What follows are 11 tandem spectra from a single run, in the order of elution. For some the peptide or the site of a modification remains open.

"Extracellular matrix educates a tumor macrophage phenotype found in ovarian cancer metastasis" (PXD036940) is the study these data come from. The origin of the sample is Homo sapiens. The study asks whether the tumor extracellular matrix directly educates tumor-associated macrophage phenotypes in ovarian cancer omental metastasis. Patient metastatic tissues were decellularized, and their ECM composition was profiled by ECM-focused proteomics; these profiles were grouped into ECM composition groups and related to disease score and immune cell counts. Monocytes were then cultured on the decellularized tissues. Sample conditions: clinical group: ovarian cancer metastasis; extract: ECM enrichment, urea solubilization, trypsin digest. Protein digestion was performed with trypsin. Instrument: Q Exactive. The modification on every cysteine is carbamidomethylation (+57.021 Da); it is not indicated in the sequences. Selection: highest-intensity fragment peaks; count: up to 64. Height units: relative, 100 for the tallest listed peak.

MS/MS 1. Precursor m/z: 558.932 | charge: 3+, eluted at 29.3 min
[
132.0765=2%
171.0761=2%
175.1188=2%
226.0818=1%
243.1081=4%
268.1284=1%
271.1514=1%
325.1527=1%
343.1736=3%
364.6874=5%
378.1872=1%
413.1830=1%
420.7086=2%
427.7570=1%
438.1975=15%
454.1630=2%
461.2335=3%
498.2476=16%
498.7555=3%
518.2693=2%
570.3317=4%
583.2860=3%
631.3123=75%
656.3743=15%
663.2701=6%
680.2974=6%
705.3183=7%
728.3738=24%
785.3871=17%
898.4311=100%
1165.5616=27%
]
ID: NQP(+15.99)GPP(+15.99)GPP(+15.99)GPP(+15.99)GSAGAR
Certainty: 70%
What each peak is:
898.4311 y10
631.3123 y7
1165.5616 y13
728.3738 y8
785.3871 y9
498.2476 y11^2
438.1975 int(P(+15.99)GPP(+15.99)G)
663.2701 b7-NH3
680.2974 b7
364.6874 y8^2
243.1081 b2
583.2860 y13^2
171.0761 int(P(+15.99)G)
518.2693 y6
175.1188 y1
226.0818 b2-NH3
325.1527 int(GPP(+15.99)G)
413.1830 b4
268.1284 int(P(+15.99)GP)

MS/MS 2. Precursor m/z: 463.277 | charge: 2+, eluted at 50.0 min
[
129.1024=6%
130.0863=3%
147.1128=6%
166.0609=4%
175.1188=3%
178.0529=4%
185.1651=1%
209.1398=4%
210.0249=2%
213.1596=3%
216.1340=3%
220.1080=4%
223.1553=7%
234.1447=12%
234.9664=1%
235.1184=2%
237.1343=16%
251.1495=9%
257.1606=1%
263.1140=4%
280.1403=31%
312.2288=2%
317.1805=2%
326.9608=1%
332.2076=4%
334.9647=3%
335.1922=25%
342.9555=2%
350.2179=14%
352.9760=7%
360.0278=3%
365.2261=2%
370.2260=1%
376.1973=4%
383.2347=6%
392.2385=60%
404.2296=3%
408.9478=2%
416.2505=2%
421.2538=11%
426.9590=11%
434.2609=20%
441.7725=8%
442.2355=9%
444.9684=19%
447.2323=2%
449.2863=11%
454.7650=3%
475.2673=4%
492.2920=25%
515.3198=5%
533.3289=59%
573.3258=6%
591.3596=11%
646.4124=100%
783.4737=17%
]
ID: (+43.01)-VHIVVTSK
Certainty: 90%
PTMs: carbamylation on the N-terminus; Protein's organism: Homo sapiens
What each peak is:
646.4124 y6
392.2385 y7^2
533.3289 y5
280.1403 b2
335.1922 y3
492.2920 b4
434.2609 y4
783.4737 y7
350.2179 int(HIV)
234.1447 y2
449.2863 int(HIVV)
591.3596 b5
251.1495 int(HI)
223.1553 int(HI-CO)
129.1024 y1-H2O
383.2347 y7-H2O^2
147.1128 y1
515.3198 y5-H2O
216.1340 y2-H2O
213.1596 int(IV)
454.7650 parent-NH3^2
130.0863 y1-NH3
416.2505 y4-H2O
312.2288 int(IVV)
365.2261 a3
317.1805 y3-H2O
185.1651 int(IV-CO)

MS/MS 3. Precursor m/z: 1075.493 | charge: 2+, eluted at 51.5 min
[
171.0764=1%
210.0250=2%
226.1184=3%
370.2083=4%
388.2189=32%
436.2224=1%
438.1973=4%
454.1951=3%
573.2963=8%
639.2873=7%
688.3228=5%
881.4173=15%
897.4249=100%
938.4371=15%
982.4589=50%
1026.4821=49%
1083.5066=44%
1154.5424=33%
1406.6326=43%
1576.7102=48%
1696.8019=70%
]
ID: GEP(+15.99)GPP(+15.99)GPAGFAGPP(+15.99)GADGQP(+15.99)GAK
Certainty: 35%
What each peak is:
897.4249 y20^2
1696.8019 y19
982.4589 y22^2
1026.4821 y11
1083.5066 y12
1154.5424 y13
388.2189 y4
573.2963 y6
688.3228 y7
370.2083 y4-H2O
438.1973 int(P(+15.99)GPP(+15.99)G)
226.1184 int(GPA)
454.1951 b5
171.0764 int(P(+15.99)G)

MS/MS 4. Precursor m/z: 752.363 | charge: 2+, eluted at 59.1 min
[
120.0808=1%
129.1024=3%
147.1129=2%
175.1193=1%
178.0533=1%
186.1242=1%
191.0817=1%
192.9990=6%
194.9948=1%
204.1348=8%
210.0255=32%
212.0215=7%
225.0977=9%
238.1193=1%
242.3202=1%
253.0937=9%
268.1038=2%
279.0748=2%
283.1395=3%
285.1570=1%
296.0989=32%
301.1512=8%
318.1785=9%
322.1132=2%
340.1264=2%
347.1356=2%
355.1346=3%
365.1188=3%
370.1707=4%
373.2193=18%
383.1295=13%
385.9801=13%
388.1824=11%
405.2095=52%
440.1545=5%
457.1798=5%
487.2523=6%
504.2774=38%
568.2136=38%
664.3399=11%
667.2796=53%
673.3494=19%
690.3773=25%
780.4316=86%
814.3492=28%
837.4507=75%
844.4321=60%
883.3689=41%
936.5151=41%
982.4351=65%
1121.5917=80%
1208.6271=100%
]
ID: (+43.01)-DHSGQVFSVVSNGK
Certainty: 90%
PTMs: carbamylation on the N-terminus; Protein's organism: Homo sapiens
What each peak is:
1208.6271 y12
1121.5917 y11
837.4507 y8
982.4351 b9-H2O
667.2796 b6
405.2095 y4
936.5151 y9
883.3689 b8-H2O
504.2774 y5
568.2136 b5
296.0989 b2
814.3492 b7
690.3773 y7
673.3494 y13^2
383.1295 b3
664.3399 y13-H2O^2
388.1824 y4-NH3
318.1785 y3
225.0977 int(HS)
204.1348 y2
301.1512 y3-NH3
487.2523 y5-NH3
440.1545 b4
355.1346 a3
129.1024 y1-H2O
365.1188 b3-H2O
147.1129 y1
268.1038 a2
285.1570 int(GQV)
186.1242 y2-H2O
120.0808 imm(F)

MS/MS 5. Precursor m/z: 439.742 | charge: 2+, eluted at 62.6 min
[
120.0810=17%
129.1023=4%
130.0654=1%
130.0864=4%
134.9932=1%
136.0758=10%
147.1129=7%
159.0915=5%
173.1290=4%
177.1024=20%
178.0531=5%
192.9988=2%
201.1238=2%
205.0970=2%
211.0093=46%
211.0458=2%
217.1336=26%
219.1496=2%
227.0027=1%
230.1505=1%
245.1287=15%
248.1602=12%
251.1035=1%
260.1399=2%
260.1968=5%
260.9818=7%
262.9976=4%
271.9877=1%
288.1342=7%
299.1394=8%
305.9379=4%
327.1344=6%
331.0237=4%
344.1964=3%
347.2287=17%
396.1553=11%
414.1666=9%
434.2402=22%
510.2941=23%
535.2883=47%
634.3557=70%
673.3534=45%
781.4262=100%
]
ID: PFVTWTK
Certainty: 99%
PTMs: none; Protein's organism: Homo sapiens
What each peak is:
781.4262 y6
634.3557 y5
535.2883 y4
217.1336 a2
434.2402 y3
120.0810 imm(F)
245.1287 b2
248.1602 y2
288.1342 int(TW)
147.1129 y1
159.0915 imm(W)
129.1023 y1-H2O
173.1290 int(VT-CO)
130.0864 y1-NH3
344.1964 b3
201.1238 int(VT)
260.1399 int(TW-CO)
230.1505 y2-H2O

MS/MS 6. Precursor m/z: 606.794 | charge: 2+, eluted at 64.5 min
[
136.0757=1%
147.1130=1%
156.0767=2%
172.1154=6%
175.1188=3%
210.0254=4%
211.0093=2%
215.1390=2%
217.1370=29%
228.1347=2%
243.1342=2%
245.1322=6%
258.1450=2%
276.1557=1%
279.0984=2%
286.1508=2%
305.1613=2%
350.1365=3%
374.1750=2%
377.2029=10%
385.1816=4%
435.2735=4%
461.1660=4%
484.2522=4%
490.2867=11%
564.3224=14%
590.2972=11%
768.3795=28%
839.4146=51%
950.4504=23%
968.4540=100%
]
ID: MLEAYN(+0.98)LTEK
Certainty: 98%
PTMs: deamidation on N6; Protein's organism: Homo sapiens
What each peak is:
968.4540 y8
839.4146 y7
217.1370 a2
768.3795 y6
950.4504 y8-H2O
490.2867 y4
377.2029 y3
245.1322 b2
350.1365 int(AYN(+0.98))
374.1750 b3
279.0984 int(YN(+0.98))
258.1450 y2-H2O
215.1390 int(LT)
243.1342 int(LE)
136.0757 imm(Y)
276.1557 y2
147.1130 y1

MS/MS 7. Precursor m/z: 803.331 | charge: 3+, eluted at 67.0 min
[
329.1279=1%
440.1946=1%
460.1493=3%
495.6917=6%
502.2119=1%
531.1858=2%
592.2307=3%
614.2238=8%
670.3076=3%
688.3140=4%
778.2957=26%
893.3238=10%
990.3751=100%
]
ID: VSCPIMPCSN(+0.98)ATVPDGECCPR
Certainty: 90%
PTMs: deamidation on N10; Protein's organism: Homo sapiens
What each peak is:
990.3751 y8
778.2957 y6
893.3238 y7
495.6917 y8^2
688.3140 b6
460.1493 int(PCSN(+0.98))
592.2307 y4
670.3076 b6-H2O
531.1858 int(PCSN(+0.98)A)
329.1279 b3-H2O
502.2119 int(CPIM)

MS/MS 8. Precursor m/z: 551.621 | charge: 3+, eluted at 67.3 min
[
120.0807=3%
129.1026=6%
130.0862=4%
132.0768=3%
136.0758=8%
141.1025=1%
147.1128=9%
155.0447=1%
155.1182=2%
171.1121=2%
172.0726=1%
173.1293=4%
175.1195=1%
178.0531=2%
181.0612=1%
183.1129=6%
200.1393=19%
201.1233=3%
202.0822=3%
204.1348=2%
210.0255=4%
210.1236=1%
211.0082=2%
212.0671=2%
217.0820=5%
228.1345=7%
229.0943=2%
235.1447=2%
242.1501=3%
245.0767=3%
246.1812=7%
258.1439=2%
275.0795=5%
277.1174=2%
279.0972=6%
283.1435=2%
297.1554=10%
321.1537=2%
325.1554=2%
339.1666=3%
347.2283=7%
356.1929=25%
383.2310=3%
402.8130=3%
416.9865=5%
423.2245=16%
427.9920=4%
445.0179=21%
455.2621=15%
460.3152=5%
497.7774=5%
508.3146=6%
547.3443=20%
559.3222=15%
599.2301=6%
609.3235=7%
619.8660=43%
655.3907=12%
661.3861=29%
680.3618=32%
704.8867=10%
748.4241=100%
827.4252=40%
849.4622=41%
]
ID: NLQVYN(+0.98)ATSNSLTVK
Certainty: 90%
PTMs: deamidation on N6; Protein's organism: Homo sapiens
What each peak is:
748.4241 y7
849.4622 y8
661.3861 y6
356.1929 b3
547.3443 y5
200.1393 a2
455.2621 b4
147.1128 y1
136.0758 imm(Y)
347.2283 y3
228.1345 b2
246.1812 y2
183.1129 int(SL-H2O)
279.0972 int(YN(+0.98))
129.1026 y1-H2O
460.3152 y4
130.0862 y1-NH3
173.1293 int(SL-CO)
202.0822 int(SN)
201.1233 int(SL)
242.1501 int(LQ)
339.1666 b3-NH3
210.1236 b2-H2O

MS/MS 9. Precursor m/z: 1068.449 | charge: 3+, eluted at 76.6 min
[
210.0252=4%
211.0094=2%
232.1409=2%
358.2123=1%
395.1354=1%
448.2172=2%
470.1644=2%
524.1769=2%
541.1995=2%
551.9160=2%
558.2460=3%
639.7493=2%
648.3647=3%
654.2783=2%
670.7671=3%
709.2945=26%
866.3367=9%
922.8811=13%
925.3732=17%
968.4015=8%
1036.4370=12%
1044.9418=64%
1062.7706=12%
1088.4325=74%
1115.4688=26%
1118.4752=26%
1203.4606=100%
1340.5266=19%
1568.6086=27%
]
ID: GGNSNGALCHFPFLYNNHN(+0.98)YTDCTSEGR
Certainty: 90%
PTMs: deamidation on N19; Protein's organism: Homo sapiens
What each peak is:
1203.4606 y10
1088.4325 y9
1044.9418 y17^2
1568.6086 y13
1118.4752 y18^2
1115.4688 b11
709.2945 y6
1340.5266 y11
925.3732 y8
922.8811 y15^2
1062.7706 parent-NH3^3
1036.4370 y17-NH3^2
866.3367 y14^2
968.4015 b10
670.7671 y11^2
541.1995 b7-NH3
448.2172 y4
232.1409 y2
470.1644 b6-NH3
358.2123 int(PFL)

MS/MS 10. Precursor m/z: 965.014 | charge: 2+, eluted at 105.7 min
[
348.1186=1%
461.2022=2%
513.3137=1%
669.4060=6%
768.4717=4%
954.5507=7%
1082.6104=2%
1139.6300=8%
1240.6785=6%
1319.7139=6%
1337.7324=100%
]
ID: LN(+0.98)YSLPTGQWVGVQLPR
Certainty: 95%
PTMs: deamidation on N2; Protein's organism: Homo sapiens
What each peak is:
1337.7324 y12
1139.6300 y10
954.5507 y8
669.4060 y6
1240.6785 y11
1319.7139 y12-H2O
768.4717 y7
461.2022 b4-H2O
1082.6104 y9
513.3137 y4

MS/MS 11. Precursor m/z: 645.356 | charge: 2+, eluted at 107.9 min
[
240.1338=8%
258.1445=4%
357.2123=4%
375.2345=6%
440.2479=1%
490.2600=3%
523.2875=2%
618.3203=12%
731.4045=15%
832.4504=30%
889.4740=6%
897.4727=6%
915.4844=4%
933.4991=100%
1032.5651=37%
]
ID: (+43.01)-TIVTTLQDSIR
Certainty: 85%
PTMs: carbamylation on the N-terminus; Protein's organism: Homo sapiens
What each peak is:
933.4991 y8
1032.5651 y9
832.4504 y7
731.4045 y6
618.3203 y5
240.1338 b2-H2O
897.4727 b8-H2O
375.2345 y3
915.4844 b8
258.1445 b2
357.2123 b3
490.2600 y4
440.2479 b4-H2O